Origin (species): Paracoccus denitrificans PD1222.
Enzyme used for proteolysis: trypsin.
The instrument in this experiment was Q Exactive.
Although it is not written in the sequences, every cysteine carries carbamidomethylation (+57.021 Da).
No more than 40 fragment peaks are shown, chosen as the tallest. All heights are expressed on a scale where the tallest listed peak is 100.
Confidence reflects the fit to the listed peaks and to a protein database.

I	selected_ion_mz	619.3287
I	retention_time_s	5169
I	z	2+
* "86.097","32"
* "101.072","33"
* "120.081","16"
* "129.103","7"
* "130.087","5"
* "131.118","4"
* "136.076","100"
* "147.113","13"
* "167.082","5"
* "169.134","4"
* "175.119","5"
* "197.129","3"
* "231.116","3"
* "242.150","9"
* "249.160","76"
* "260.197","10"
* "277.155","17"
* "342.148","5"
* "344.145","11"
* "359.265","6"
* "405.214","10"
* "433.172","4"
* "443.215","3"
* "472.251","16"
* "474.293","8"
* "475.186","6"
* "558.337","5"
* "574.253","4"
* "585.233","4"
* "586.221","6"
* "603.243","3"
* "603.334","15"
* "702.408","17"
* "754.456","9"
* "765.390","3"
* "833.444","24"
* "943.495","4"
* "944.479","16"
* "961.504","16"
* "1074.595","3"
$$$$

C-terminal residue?
It is lysine (K).

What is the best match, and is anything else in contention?
YLQMVEDVLK 99%

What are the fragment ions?
Imm-Y 136.076 | a2 249.160 | Imm-Q 101.072 | Imm-L/I 86.097 | y7 833.444 | y6 702.408 | b2 277.155 | y8 961.504 | y8-H2O^2+ 472.251 | y8-NH3 944.479 | y5 603.334 | y1 147.113 | internal VED 344.145 | y2 260.197 | b3 405.214 | internal LQ 242.150 | y4 474.293 | y1-H2O 129.103 | y3 359.265 | internal MVED 475.186 | y1-NH3 130.087 | y8-H2O 943.495 | internal VEDV 443.215 | internal MV 231.116 | y9 1074.595

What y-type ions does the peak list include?
y1, y2, y3, y4, y5, y6, y7, y8 and y9.

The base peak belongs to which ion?
The m/z 136.076 peak is Imm-Y, meaning the immonium ion of tyrosine.

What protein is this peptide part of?
Peptidase S16, lon domain protein (Pden_2370, A1B4L6), residues 36 to 45.